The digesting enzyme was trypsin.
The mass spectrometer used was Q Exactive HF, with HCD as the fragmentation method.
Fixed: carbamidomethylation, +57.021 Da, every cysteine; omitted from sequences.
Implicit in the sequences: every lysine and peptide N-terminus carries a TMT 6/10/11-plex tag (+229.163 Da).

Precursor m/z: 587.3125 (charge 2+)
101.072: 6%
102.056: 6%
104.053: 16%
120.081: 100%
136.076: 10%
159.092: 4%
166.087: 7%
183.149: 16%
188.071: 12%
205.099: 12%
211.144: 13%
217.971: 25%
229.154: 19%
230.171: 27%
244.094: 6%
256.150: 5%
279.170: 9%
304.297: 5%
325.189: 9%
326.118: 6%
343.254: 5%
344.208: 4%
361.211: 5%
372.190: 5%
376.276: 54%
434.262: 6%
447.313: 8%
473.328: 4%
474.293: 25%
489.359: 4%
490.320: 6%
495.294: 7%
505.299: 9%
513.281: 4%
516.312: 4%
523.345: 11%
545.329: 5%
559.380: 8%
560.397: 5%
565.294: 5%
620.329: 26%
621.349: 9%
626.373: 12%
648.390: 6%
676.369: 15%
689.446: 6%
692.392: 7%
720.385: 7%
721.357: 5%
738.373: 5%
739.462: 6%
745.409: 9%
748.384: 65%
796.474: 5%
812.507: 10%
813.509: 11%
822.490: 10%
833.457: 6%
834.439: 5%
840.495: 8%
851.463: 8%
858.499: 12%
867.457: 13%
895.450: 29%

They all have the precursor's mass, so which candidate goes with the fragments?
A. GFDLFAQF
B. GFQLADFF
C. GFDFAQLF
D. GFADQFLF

D. Matching b and y ions: 2 for A, 2 for B, 4 for C and 7 for D.

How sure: 98%
Peak identities: immonium Q (101.072), immonium F (120.081), y1 (166.087), cleaved tag (230.171), y2 (279.170), b2 (434.262), b3 (505.299), b4 (620.329), a5 (720.385), b5 (748.384), a6 (867.457), b6 (895.450)